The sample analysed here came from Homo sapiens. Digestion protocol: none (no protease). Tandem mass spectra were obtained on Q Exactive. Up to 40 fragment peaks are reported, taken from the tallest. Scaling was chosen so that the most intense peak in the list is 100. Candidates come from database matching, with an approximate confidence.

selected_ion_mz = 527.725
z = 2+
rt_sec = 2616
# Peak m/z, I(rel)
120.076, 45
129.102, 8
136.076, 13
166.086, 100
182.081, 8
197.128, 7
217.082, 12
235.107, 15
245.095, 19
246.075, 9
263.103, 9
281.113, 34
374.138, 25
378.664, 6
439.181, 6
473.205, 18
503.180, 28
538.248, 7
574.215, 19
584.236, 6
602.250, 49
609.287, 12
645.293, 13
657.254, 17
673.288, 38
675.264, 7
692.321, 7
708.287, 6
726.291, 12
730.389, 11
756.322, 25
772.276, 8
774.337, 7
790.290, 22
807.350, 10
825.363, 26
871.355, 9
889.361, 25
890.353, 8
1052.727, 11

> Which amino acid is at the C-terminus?
Phenylalanine, symbol F.

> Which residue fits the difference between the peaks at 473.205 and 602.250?
gap=129.045; residue=glutamate (E); residue mass=129.043

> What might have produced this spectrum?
{"VPM(ox)EEATDF": "strong, 95%", "PVM(ox)EEATDF": "very weak, 5%"}
The order of two neighbouring residues is in doubt.

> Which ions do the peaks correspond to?
ion	m/z
y(1)	166.09
b(2)	197.13
internal TD	217.08
internal PM(ox)	245.10
y(2)-H2O	263.10
y(2)	281.11
internal PM(ox)E	374.14
b(4)	473.21
internal PM(ox)EE	503.18
b(5)-CH4SO	538.25
internal PM(ox)EEA	574.22
b(5)-H2O	584.24
b(5)	602.25
b(6)-CH4SO	609.29
a(6)	645.29
b(6)	673.29
internal PM(ox)EEAT	675.26
b(7)-H2O	756.32
b(7)	774.34
b(8)-CH4SO	825.36
b(8)-H2O	871.36
b(8)	889.36

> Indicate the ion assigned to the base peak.
What appears at m/z 166.086 is y(1), namely the last residue (F), charge 1+.

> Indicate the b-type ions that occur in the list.
b2, b4, b5, b6, b7 and b8.

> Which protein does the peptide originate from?
Serine/threonine-protein kinase D2 (PRKD2, Q9BZL6), residues 324 to 332.

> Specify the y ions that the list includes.
y1 and y2.